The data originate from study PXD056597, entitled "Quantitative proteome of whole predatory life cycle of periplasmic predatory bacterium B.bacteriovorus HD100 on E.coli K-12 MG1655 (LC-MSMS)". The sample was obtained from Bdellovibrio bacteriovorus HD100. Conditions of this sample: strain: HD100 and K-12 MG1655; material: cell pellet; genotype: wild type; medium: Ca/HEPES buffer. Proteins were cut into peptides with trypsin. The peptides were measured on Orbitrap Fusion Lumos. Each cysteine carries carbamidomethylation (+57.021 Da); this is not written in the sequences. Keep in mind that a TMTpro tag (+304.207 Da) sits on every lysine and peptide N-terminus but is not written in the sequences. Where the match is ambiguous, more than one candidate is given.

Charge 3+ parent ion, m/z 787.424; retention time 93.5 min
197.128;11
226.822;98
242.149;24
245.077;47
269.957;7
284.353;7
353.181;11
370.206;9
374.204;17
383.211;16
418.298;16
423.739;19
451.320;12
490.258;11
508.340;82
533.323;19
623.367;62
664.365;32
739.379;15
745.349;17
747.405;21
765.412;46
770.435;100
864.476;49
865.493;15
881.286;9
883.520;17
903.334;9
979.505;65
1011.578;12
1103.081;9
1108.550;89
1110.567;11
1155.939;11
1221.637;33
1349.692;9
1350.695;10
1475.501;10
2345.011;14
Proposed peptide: LDMTVDELQQIFDGK
Confidence in the match: firm, 99%
Chemical formula: C92[13C]14H172N20[15N]4O33S; Calculated mass: 2359.2590 Da; Share of listed intensity explained: 70%; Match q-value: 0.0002; Measured neutral mass: 2359.250 Da; Order not fixed by the main ion series: none
Interpreted peaks: 242.149 internal LQ; 245.077 internal DE; 370.206 internal LQQ; 418.298 b1; 451.320 y1; 508.340 y2; 533.323 b2; 623.367 y3; 664.365 b3; 747.405 b4-18; 765.412 b4; 770.435 y4; 864.476 b5; 883.520 y5; 979.505 b6; 1011.578 y6; 1108.550 b7; 1221.637 b8; 1349.692 b9; 1350.695 b9 13C